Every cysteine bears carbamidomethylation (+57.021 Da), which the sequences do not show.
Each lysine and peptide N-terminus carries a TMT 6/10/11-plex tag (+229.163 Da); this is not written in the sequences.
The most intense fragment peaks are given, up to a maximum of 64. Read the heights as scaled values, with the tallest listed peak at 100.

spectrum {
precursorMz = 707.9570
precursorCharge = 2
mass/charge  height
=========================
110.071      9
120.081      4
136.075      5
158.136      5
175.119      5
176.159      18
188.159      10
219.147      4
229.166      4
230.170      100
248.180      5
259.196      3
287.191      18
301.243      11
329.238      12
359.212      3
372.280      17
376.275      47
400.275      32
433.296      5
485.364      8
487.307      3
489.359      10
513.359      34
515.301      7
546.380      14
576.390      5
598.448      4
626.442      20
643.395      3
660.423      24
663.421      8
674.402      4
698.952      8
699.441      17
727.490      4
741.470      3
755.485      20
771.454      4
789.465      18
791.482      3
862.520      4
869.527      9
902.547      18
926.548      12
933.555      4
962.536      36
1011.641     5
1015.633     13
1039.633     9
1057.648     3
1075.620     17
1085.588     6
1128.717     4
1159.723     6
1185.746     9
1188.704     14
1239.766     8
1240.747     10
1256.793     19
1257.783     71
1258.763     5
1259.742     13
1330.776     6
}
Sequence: GLLLENGLK (0.99)
Mods: only the fixed ones
Chemical formula: C59[13C]8H117N13[15N]2O17
Precursor error: +2.4 ppm
Intensity explained: 57%
Cleavages seen: 8 of 8
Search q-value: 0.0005
Protein: Insulin-degrading enzyme (NEMVEDRAFT_v1g230057, A7SEX7)
Residues: 23-31
Organism: Nematostella vectensis
Precursor neutral mass: 1413.899 Da
Residues the ladder does not order: none
Fragment matches: tag ion (230.170) | a(1)+ (259.196) | b(1)+ (287.191) | a(2)+ (372.280) | y(1)+ (376.275) | b(2)+ (400.275) | a(3)+ (485.364) | y(2)+ (489.359) | b(3)+ (513.359) | y(3)+ (546.380) | a(4)+ (598.448) | b(4)+ (626.442) | y(4)-NH3+ (643.395) | y(4)+ (660.423) | p-H2O++ (698.952) | p-NH3++ (699.441) | a(5)+ (727.490) | b(5)+ (755.485) | y(5)-H2O+ (771.454) | y(5)+ (789.465) | b(6)+ (869.527) | y(6)+ (902.547) | b(7)+ (926.548) | a(8)+ (1011.641) | y(7)+ (1015.633) | b(8)+ (1039.633) | y(8)+ (1128.717)

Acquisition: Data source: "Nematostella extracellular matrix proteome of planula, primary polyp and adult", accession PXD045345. The sample is from Nematostella vectensis. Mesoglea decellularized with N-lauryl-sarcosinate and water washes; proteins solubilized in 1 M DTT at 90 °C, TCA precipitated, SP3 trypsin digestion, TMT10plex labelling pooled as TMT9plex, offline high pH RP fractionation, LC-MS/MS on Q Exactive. Sample details: material: decellularized mesoglea (extracellular matrix). The digesting enzyme was trypsin. Spectra were acquired on Q Exactive.